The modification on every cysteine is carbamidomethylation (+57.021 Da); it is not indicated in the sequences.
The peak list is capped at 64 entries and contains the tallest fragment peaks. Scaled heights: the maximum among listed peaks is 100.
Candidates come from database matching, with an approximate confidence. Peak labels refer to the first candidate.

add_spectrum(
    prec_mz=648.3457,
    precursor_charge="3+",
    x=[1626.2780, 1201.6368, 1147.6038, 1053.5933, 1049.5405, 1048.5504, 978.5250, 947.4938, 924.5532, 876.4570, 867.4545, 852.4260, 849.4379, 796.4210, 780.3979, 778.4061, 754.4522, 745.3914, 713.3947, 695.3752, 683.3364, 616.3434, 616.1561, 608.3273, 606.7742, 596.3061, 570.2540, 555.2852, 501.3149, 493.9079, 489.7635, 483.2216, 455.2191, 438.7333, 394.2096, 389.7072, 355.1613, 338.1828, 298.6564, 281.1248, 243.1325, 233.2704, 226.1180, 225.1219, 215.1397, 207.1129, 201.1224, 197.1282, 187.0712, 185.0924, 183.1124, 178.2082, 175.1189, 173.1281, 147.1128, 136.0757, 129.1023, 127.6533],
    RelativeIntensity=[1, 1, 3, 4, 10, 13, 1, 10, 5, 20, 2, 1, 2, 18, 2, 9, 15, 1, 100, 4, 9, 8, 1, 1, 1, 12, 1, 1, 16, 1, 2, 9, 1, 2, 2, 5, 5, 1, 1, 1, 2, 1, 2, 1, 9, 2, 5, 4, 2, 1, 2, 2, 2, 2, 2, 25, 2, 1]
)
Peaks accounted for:
m/z 175.1189: y1 +R
m/z 501.3149: y4 +VQV
m/z 616.3434: y5 +D
m/z 713.3947: y6 +P
m/z 876.4570: y7 +Y
m/z 438.7333: y7 2+
m/z 947.4938: y8 +A
m/z 1048.5504: y9 +T
m/z 1147.6038: y10 +V
m/z 201.1224: b2 +LS
m/z 683.3364: b6
m/z 796.4210: b7 +I
m/z 183.1124: b2-H2O
m/z 778.4061: b7-H2O
m/z 978.5250: b9-H2O
m/z 173.1281: a2
m/z 185.0924: int SP
m/z 226.1180: int PQ
m/z 355.1613: int PQE
m/z 483.2216: int PQEQ
m/z 596.3061: int PQEQI
m/z 695.3752: int PQEQIV
m/z 136.0757: imm(Y)
Ranked matches:
- LSPQEQIVTAYPDVQVR, 99%
Error: -0.4 ppm
Bonds covered: 10 of 16

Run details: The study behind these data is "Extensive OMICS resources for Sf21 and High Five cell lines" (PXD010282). Species in the dataset: Spodoptera frugiperda and Trichoplusia ni. Sample details: strain: High Five; material: cells; extract: tryptic peptides, high pH reversed-phase prefractionated; method: MaxQuant Andromeda peak list, HCD FTMS. Protease for the digest: trypsin. Where isotope peaks gave a fragment's charge, it was converted to its singly charged m/z.